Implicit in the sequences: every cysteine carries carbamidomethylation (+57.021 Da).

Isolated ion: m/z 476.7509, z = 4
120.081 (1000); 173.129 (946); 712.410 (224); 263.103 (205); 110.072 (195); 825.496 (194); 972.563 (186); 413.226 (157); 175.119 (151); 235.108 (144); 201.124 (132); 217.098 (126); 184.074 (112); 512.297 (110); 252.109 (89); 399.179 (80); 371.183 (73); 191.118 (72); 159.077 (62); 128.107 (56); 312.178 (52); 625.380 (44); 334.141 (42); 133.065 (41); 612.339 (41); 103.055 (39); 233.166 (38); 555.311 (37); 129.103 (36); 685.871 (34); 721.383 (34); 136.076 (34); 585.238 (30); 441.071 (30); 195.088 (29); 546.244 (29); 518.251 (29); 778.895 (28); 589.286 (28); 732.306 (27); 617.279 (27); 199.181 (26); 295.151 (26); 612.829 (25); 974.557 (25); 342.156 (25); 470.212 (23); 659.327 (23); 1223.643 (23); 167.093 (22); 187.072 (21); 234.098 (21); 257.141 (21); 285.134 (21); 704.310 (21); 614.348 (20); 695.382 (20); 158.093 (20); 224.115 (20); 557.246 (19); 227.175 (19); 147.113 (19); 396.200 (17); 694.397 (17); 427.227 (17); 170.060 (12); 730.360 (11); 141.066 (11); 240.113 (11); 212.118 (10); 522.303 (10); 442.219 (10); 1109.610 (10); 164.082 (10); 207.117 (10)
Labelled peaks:
- 175.119: y1
- 312.178: y2
- 413.226: y3
- 207.117: y3^2
- 512.297: y4
- 625.380: y5
- 712.410: y6
- 825.496: y7
- 972.563: y8
- 1109.610: y9
- 555.311: y9^2
- 612.339: y11^2
- 685.871: y12^2
- 721.383: y13^2
- 778.895: y14^2
- 201.124: b2
- 158.093: y1-NH3
- 295.151: y2-NH3
- 396.200: y3-NH3
- 694.397: y6-H2O
- 695.382: y6-NH3
- 173.129: a2
- 159.077: int DA-CO
- 167.093: int GH-CO
- 187.072: int DA
- 195.088: int GH
- 235.108: int FD-CO
- 252.109: int GGH
- 257.141: int HF-CO
- 263.103: int FD
- 285.134: int HF
- 334.141: int FDA
- 342.156: int GHF
- 399.179: int FGGH
- 110.072: immonium H
- 120.081: immonium F
Leading candidate: SLFDAFGGHFISLVTHR - very strong
Theoretical neutral mass: 1902.9741 Da | Mass error: +0.2 ppm | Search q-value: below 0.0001 | Source protein: Nucleolar protein 9 (nop9, Q7S5H0) | Residues: 157-173

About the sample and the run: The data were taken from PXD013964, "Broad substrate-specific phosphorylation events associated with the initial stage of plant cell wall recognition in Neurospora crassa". The sample derives from Neurospora crassa. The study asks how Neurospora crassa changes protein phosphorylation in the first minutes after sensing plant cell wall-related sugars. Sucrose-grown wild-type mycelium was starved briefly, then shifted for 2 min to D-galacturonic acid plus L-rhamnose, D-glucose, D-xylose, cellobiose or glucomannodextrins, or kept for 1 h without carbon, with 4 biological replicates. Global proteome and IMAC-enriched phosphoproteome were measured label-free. Conditions of this sample: strain: FGSC 2489; genotype: wild type; medium: Vogel's salts, pre-grown on 2% sucrose; treatment: D-galacturonic acid + L-rhamnose; dose: 1 mM each; time: 2 minute. Enzyme: trypsin. MS used: Q Exactive.